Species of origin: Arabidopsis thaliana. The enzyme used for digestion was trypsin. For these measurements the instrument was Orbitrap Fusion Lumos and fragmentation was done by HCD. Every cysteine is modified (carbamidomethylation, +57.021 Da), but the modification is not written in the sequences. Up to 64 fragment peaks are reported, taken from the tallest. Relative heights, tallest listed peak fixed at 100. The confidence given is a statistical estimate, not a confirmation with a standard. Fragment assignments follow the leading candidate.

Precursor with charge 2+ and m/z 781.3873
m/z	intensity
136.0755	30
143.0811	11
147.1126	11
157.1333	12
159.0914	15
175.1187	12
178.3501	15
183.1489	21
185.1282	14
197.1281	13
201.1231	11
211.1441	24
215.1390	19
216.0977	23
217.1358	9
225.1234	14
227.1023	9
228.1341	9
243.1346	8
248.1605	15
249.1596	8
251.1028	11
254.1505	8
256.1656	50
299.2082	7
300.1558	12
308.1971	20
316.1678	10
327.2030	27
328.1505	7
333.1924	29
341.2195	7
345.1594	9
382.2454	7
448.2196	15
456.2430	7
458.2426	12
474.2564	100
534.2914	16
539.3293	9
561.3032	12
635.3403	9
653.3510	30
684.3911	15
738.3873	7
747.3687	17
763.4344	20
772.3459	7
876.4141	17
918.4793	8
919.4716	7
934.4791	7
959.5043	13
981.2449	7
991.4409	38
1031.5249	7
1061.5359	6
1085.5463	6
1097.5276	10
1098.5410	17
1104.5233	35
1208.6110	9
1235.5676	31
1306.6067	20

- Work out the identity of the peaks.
  143.0811 b2+; 147.1126 y1+; 159.0914 immonium W; 256.1656 b3+; 299.2082 a4+; 300.1558 int. GEL; 316.1678 y2-NH3+; 327.2030 b4+; 333.1924 y2+; 448.2196 y3+; 458.2426 b5+; 561.3032 y4+; 747.3687 y6+; 876.4141 y7+; 991.4409 y8+; 1104.5233 y9+; 1235.5676 y10+; 1306.6067 y11+

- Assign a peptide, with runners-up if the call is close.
  AALAMIDEGELDWK
Reliability: fairly high, 90%
Other possibilities: none in contention

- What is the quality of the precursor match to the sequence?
  The m/z should be 781.3820 in theory, so the error is +6.8 ppm.

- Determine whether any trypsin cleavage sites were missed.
  Missed sites: 0.